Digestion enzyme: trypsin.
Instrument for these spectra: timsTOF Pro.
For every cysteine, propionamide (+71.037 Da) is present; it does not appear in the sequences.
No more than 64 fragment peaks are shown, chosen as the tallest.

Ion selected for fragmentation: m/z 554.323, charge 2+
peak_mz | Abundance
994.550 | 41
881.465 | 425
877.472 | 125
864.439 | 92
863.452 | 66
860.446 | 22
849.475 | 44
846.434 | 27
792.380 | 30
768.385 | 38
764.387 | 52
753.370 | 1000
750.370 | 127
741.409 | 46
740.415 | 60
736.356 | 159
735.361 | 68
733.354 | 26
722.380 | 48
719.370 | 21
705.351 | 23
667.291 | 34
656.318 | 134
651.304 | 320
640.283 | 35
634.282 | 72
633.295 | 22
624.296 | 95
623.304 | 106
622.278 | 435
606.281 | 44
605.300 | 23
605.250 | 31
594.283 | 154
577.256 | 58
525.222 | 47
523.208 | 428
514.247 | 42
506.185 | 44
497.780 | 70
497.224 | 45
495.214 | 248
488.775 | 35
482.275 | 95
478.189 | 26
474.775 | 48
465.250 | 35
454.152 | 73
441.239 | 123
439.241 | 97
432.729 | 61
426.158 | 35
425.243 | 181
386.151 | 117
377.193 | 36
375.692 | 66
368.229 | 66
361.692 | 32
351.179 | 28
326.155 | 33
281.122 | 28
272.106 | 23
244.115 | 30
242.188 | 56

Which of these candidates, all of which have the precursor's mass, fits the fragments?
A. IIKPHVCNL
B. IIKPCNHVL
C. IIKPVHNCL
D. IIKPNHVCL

Candidate B: IIKPCNHVL.

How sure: 99%
Peak identities: 753.370 y6, 622.278 PCNHV internal, 523.208 PCNH internal, 881.465 y7, 736.356 y6-NH3, 656.318 y5, 877.472 b7, 441.239 y7++, 386.151 PCN internal, 439.241 b7++, 482.275 y4, 864.439 y7-NH3, 497.780 y8++, 368.229 y3, 432.729 y7-NH3++, 740.415 b6, 242.188 IK internal, 525.222 CNHV internal, 849.475 a7, 514.247 KPCN internal, 994.550 y8, 377.193 y6++, 488.775 b8++, 426.158 CNH internal, 465.250 y4-NH3, 351.179 NHV internal, 272.106 PC internal, 860.446 b7-NH3